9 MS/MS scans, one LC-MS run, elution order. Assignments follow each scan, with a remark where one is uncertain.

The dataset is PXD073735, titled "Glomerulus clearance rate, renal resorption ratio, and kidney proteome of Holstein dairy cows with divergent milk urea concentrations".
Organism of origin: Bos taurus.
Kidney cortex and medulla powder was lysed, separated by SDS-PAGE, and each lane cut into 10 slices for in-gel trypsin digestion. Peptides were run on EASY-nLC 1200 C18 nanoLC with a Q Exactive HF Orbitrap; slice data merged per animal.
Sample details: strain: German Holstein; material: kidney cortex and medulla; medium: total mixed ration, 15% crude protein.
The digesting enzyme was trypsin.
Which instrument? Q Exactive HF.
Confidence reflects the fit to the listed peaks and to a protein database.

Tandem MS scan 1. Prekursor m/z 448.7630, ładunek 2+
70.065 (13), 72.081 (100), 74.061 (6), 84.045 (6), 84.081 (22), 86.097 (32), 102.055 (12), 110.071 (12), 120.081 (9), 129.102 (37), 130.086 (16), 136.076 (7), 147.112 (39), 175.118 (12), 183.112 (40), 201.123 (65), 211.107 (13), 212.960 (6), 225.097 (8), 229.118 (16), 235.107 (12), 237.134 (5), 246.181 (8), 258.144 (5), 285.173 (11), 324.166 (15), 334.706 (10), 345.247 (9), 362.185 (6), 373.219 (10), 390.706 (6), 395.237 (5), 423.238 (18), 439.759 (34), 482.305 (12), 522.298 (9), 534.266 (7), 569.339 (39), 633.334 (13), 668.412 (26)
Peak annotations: y1 +K at 147.112, y2 +V at 246.181, y3 +V at 345.247, y4 +H at 482.305, y5 +S at 569.339, y5++ at 285.173, y6 +V at 668.412, y6++ at 334.706, b2 +EV at 229.118, y1-H2O at 129.102, y1-NH3 at 130.086, b2-H2O at 211.107, b5-H2O at 534.266, b6-H2O at 633.334, a1 at 102.055, a2 at 201.123, p-H2O++ at 439.759, internal SH at 225.097, internal HV at 237.134, internal VSH at 324.166, imm(V) at 72.081, imm(E-H2O) at 84.045, imm(K-NH3) at 84.081, imm(H) at 110.071
Proposed sequence: EVVSHVVK
Confidence in the match: almost certain, 99%
Alternatives: none close
Neutral mass: 895.511 Da

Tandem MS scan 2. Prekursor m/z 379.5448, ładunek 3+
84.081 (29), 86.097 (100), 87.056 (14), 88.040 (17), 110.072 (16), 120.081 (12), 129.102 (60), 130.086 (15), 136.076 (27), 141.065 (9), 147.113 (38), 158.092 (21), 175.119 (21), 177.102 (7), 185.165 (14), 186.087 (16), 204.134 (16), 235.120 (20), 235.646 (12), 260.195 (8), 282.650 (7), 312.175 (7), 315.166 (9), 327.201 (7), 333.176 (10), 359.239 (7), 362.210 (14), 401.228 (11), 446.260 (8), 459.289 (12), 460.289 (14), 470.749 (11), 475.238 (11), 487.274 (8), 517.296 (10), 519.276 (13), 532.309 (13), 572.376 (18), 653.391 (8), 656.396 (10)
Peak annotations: y1 +K at 147.113, y2 +G at 204.134, y3 +E at 333.176, y4 +I at 446.260, y6 +PL at 656.396, y8++ +HM[Oxidation] at 470.749, y9++ +P at 519.276, y1-H2O at 129.102, y1-NH3 at 130.086, y3-H2O at 315.166, y9-CH4SO++ at 487.274, imm(K-NH3) at 84.081, imm(L/I) at 86.097, imm(H) at 110.072
Proposed sequence: VPHM[Oxidation]PLIEGK
Confidence in the match: highly likely, 90%
Alternatives: none close
Neutral mass: 1135.613 Da

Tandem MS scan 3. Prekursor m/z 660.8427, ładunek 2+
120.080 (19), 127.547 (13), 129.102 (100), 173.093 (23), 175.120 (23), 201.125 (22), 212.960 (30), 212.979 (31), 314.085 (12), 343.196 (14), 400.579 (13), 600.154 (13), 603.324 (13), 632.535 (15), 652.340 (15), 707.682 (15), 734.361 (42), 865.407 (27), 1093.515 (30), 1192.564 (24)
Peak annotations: y1 +R at 175.120, y5 at 603.324, y6 +M at 734.361, y7 +M at 865.407, y9 +DL at 1093.515, y10 +V at 1192.564, b3 +KVD at 343.196, p-NH3++ at 652.340
Proposed sequence: KVDLMMNVNTR
Confidence in the match: almost certain, 99%
Alternatives: none close
Neutral mass: 1319.671 Da

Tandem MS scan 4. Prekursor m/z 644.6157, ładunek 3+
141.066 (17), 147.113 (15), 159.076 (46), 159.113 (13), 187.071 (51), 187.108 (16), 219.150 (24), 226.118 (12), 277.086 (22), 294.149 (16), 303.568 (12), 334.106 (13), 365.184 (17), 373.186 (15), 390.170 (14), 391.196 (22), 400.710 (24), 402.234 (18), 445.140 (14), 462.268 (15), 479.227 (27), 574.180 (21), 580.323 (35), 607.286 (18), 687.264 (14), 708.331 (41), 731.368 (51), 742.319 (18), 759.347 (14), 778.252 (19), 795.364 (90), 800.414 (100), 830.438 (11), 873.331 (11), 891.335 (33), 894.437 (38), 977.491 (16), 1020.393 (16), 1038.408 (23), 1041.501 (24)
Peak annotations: y1 +K at 147.113, y2 +M[Oxidation] at 294.149, y3 +A at 365.184, y4 +N at 479.227, y5 +Q at 607.286, y6 +T at 708.331, y7 +S at 795.364, y8 +V at 894.437, y9 +F at 1041.501, b2 +GE at 187.071, b7 at 778.252, b8 +L at 891.335, b9 +F at 1038.408, y7-CH4SO at 731.368, y8-CH4SO at 830.438, b8-H2O at 873.331, b9-H2O at 1020.393, a2 at 159.076, internal VS-CO at 159.113, internal VS at 187.108, internal EM[Oxidation] at 277.086, internal GEM[Oxidation] at 334.106, internal M[Oxidation]EL at 390.170
Proposed sequence: GEEGEM[Oxidation]ELFVSTQNAM[Oxidation]K
Confidence in the match: almost certain, 99%
Alternatives: none close
Neutral mass: 1930.825 Da

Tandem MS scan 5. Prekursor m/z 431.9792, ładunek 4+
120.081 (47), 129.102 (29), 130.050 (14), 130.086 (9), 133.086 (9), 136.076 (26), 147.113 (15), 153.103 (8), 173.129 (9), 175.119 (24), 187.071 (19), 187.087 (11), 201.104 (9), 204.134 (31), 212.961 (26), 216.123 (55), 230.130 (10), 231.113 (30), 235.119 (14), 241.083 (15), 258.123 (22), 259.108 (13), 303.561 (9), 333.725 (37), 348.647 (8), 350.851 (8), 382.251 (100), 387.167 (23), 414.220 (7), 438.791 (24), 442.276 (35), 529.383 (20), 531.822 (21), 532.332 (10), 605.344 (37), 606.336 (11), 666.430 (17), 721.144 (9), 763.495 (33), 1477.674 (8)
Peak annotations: y1 +R at 175.119, y4 +LLK at 529.383, y5++ +H at 333.725, y6 +P at 763.495, y6++ at 382.251, y7++ +L at 438.791, y9++ +GE at 531.822, b2-H2O at 259.108, b3-H2O at 387.167, internal EG at 187.071, internal PH at 235.119, imm(F) at 120.081
Proposed sequence: EFQEEGELPHLLKR
Confidence in the match: highly likely, 90%
Alternatives: none close
Neutral mass: 1723.888 Da

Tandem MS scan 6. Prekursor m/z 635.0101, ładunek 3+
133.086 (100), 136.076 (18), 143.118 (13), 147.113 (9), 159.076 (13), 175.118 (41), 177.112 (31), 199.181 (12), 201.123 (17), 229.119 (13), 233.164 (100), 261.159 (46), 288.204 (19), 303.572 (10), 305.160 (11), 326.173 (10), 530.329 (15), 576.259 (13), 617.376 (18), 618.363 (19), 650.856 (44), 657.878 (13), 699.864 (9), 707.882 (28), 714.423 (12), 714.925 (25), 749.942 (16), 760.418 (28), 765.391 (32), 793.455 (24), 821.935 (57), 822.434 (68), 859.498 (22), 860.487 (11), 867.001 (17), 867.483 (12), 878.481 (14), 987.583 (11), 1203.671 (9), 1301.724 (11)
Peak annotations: y1 +R at 175.118, y2 +L at 288.204, y4 +IE at 530.329, y6 +TE at 760.418, y7 +V at 859.498, y8 +K at 987.583, y10 +SE at 1203.671, y11++ +P at 650.856, y12++ +N at 707.882, y13++ +D at 765.391, y14++ +I at 821.935, y15++ +L at 878.481, b2 +FL at 261.159, a2 at 233.164, internal VT at 201.123, internal ID at 229.119, y14++ isotope at 822.434
Proposed sequence: FLIDNPSEKVTEIELR
Confidence in the match: almost certain, 99%
Alternatives: none close
Neutral mass: 1902.008 Da

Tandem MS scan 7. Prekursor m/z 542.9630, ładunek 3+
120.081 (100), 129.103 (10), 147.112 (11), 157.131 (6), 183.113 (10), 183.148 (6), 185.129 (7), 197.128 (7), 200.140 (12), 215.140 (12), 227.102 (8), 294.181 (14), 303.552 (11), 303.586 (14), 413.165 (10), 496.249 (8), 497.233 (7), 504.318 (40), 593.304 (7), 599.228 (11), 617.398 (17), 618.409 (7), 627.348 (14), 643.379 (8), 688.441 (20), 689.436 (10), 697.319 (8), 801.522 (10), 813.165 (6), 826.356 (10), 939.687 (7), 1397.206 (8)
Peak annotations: y1 +K at 147.112, y2 +F at 294.181, y4 +PL at 504.318, y5 +L at 617.398, y6 +A at 688.441, y7 +L at 801.522, b7 at 697.319, b8 +E at 826.356, y1-H2O at 129.103, a2 at 200.140, internal LA at 185.129, internal VP at 197.128, internal PE at 227.102, internal PEAD at 413.165, internal PEADGE at 599.228, imm(F) at 120.081
Proposed sequence: QVPEADGELALPLFK
Confidence in the match: almost certain, 99%
Alternatives: none close
Neutral mass: 1625.867 Da

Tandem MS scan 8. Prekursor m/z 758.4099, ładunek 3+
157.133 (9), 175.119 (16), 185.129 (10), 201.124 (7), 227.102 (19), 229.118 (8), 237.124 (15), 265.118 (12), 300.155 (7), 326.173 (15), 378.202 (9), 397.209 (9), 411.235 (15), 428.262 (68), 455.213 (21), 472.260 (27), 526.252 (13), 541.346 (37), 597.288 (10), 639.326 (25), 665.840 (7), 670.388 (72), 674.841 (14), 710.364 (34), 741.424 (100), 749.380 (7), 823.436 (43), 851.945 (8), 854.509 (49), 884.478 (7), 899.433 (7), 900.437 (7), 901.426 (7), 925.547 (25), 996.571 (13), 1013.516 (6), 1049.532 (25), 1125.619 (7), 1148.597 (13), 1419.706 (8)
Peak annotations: y1 +R at 175.119, y4 +PGV at 428.262, y5 +I at 541.346, y6 +E at 670.388, y7 +A at 741.424, y8 +L at 854.509, y9 +A at 925.547, y10 +A at 996.571, y11 +E at 1125.619, b7 at 823.436, b9 +PE at 1049.532, b10 +V at 1148.597, b11++ +E at 639.326, b12++ +A at 674.841, b13 +A at 1419.706, y4-NH3 at 411.235, b12-H2O++ at 665.840, internal AL-CO at 157.133, internal AL at 185.129, internal EV-CO at 201.124, internal PE at 227.102, internal EV at 229.118, internal VEA at 300.155, internal PEV at 326.173, internal EIPG at 397.209, internal PEVE at 455.213, internal PEVEA at 526.252, internal PEVEAA at 597.288
Proposed sequence: TKFSM[Oxidation]VLPEVEAALAEIPGVR
Confidence in the match: almost certain, 99%
Alternatives: none close
Neutral mass: 2272.208 Da

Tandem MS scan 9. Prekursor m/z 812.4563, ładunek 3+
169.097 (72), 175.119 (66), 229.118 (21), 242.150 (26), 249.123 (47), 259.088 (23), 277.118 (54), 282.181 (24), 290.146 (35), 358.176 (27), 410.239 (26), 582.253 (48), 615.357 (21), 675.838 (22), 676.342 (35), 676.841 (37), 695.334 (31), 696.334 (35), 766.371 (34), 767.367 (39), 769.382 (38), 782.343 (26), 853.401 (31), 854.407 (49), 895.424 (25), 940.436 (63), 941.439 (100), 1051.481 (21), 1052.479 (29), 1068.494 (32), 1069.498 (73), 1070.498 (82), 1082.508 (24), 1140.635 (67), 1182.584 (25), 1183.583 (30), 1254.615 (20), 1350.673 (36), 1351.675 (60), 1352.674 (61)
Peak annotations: y1 +R at 175.119, y5 at 615.357, y10 at 1140.635
Proposed sequence: ALVQAVNAILQSSPDSLLQALQR
Confidence in the match: about even, 60%
Alternatives: none close
Neutral mass: 2434.347 Da